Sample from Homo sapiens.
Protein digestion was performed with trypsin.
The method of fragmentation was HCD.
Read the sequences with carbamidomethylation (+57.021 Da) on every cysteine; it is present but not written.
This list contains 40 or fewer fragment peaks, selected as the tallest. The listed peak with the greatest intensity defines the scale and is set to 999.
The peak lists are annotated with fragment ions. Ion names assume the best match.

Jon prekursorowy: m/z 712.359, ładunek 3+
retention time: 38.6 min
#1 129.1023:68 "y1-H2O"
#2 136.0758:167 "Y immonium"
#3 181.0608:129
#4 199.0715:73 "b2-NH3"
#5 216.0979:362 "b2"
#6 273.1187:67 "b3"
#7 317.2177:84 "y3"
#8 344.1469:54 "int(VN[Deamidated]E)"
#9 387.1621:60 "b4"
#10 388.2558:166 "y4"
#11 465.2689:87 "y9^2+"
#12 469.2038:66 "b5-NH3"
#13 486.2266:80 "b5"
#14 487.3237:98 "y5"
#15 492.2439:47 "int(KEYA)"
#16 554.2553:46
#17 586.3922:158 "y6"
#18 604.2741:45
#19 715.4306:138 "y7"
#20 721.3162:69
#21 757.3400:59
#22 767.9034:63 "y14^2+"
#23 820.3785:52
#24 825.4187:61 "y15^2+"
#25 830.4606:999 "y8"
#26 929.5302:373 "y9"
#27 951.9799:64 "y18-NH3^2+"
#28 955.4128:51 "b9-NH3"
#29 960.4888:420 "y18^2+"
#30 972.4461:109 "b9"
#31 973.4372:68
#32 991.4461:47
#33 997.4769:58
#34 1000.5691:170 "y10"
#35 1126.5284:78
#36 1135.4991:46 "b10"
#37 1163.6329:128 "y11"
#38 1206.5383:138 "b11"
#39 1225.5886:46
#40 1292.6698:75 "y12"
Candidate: SQGNVDNKEYAVN[Deamidated]EVVAGIK
Assignment confidence: 99%
PTMs: deamidation on N13
Share of listed intensity explained: 87%
Backbone bonds with an ion: 15 of 19
Protein match: Mortality factor 4-like protein 2 (MORF4L2, Q15014)
Position in protein: 168-187
Precursor neutral mass: 2134.055 Da
Residues the ladder does not order: S1-Q2, N7-K8, G18-K20